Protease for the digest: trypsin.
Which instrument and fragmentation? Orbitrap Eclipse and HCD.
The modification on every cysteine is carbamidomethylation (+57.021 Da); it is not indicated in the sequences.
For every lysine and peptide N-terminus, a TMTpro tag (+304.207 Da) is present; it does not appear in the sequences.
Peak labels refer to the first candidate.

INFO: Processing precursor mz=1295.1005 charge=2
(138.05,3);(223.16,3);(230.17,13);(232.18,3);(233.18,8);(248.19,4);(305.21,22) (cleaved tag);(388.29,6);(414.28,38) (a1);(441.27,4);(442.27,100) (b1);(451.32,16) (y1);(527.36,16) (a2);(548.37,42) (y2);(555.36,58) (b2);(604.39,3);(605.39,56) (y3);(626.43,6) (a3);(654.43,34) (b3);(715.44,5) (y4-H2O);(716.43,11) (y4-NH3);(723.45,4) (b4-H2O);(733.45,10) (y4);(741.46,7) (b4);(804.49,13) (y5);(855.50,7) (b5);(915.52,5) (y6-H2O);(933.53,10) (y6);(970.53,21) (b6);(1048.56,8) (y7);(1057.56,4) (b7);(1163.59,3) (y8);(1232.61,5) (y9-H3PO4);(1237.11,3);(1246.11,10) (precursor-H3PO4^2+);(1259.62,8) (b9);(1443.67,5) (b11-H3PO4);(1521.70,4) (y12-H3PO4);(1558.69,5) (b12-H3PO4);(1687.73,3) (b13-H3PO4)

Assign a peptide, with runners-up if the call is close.
HIVSNDSSDS(+79.97)DDEAQGPK
Reliability: 0.98
Other candidates: n/a

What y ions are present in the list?
y1, y2, y3, y4, y5, y6, y7 and y8.

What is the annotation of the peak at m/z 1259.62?
The ion observed at m/z 1259.62 is b9. It represents the first 9 residues (HIVSNDSSD), charge 1+.

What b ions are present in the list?
b1, b2, b3, b4, b5, b6, b7 and b9.

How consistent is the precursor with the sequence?
Calculated m/z: 1295.1017; error: -0.9 ppm.